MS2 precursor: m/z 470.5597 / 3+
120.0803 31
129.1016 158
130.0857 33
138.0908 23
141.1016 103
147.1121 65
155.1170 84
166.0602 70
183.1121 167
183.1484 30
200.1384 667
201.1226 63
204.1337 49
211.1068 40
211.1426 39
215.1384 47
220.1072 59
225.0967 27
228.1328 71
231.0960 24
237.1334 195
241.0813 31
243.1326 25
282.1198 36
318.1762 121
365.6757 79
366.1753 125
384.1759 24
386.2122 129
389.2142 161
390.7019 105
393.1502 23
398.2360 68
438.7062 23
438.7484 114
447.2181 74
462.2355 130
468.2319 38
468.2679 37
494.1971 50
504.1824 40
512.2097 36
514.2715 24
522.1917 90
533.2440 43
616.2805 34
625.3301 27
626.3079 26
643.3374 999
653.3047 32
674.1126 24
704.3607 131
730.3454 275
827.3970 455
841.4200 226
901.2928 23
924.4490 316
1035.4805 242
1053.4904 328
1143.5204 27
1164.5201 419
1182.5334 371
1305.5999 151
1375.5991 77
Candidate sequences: {"NLEEGSHPVENGK": "99%"}
Formula: C58H92N18O23; Monoisotopic mass: 1408.6583 Da; Cleavages seen: 9 of 12; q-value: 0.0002; Order taken from the database: N1-L2, G5-S6, P8-V9
Ions assigned: 129.1016 [y1-H2O]; 130.0857 [y1-NH3]; 147.1121 [y1]; 200.1384 [a2]; 204.1337 [y2]; 211.1068 [b2-NH3]; 215.1384 [int(LE-CO)]; 225.0967 [int(SH)]; 228.1328 [b2]; 243.1326 [int(LE)]; 282.1198 [int(GSH)]; 318.1762 [y3]; 390.7019 [y7 2+]; 447.2181 [y4]; 625.3301 [y6-H2O]; 626.3079 [y6-NH3]; 643.3374 [y6]; 924.4490 [y9]; 1035.4805 [y10-H2O]; 1053.4904 [y10]; 1164.5201 [y11-H2O]; 1182.5334 [y11]

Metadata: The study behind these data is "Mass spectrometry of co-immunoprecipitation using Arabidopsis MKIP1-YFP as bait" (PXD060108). The sample was taken from Arabidopsis thaliana. Recorded for this sample: strain: Col-0; extract: anti-YFP co-immunoprecipitate. Proteins were digested with trypsin. The spectra were recorded on Q Exactive. These are deconvoluted peaks, so an ion of higher charge, the precursor included, can appear at its 1+ m/z.